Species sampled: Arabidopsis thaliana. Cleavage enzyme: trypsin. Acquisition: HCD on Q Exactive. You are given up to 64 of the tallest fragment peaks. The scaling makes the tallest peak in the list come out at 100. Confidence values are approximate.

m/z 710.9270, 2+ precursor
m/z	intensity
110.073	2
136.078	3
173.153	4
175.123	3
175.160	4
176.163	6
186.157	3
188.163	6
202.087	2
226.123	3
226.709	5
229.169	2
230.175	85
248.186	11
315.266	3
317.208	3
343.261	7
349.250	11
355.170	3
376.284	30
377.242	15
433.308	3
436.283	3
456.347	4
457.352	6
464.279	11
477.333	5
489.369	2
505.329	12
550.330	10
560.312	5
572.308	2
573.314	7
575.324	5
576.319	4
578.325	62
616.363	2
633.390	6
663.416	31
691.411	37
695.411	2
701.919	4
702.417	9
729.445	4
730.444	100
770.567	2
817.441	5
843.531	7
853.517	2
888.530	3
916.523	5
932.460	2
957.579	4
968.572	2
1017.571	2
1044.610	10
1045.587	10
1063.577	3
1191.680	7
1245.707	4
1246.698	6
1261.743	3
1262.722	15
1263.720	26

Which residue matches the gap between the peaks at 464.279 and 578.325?
That is a gap of 114.046, so it matches asparagine (N) (residue mass 114.043).

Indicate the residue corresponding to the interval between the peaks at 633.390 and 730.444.
Between the peaks lies a gap of 97.054, matching proline (P), for which the residue mass is 97.053.

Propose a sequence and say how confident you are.
(+229.16)-FSNIPQEK(+229.16), probability 0.99

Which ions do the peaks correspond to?
int(SN) 202.087, int(PQ) 226.123, cleaved tag 230.175, a1 349.250, int(PQE) 355.170, y1 376.284, b1 377.242, a2 436.283, b2 464.279, y2 505.329, a3 550.330, b3-H2O 560.312, b3 578.325, y3-NH3 616.363, y3 633.390, a4 663.416, b4 691.411, parent-H2O++ 701.919, parent-NH3++ 702.417, y4 730.444, y5 843.531, a6 888.530, b6 916.523, y6 957.579, y7 1044.610

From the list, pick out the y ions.
y1, y2, y3, y4, y5, y6 and y7.

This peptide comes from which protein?
Aldo-keto reductase family 4 member C8 (AKR4C8, O80944), residues 278 to 285 (shared; other genes: 1).

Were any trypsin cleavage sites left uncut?
No.